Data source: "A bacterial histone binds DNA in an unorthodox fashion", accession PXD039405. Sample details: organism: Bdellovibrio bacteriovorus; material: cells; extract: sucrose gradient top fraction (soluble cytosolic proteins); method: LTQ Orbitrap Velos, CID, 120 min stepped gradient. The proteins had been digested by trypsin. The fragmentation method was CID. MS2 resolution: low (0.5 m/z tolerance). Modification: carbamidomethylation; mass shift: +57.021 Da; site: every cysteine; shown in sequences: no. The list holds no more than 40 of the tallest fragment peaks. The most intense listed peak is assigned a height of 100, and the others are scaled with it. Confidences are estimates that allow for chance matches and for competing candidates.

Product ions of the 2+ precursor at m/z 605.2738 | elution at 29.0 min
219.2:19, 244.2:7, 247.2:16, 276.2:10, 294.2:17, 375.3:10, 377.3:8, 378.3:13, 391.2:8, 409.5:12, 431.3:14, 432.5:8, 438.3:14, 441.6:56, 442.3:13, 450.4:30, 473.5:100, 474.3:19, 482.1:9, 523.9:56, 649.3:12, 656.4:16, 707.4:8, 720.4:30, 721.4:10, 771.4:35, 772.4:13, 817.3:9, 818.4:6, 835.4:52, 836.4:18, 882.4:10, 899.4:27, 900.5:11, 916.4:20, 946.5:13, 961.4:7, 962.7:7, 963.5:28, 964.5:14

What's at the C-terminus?
Lysine, K.

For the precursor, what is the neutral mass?
Neutral mass = 2 × (m/z − 1.00728) = 1208.533 Da.

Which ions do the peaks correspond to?
ion	m/z
y7	835.4
y6	720.4
y8	963.5
b8-NH3	899.4
b8	916.4
a2	219.2
y7 M+1	836.4
y2	294.2
b2	247.2
y8 M+1	964.5
y3	431.3
y8-NH3	946.5
y5	649.3
b8-NH3 M+1	900.5
y6 M+1	721.4
y2-H2O	276.2
b3	375.3

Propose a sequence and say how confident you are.
VFQDAM[Oxidation]AHM[Oxidation]K 99%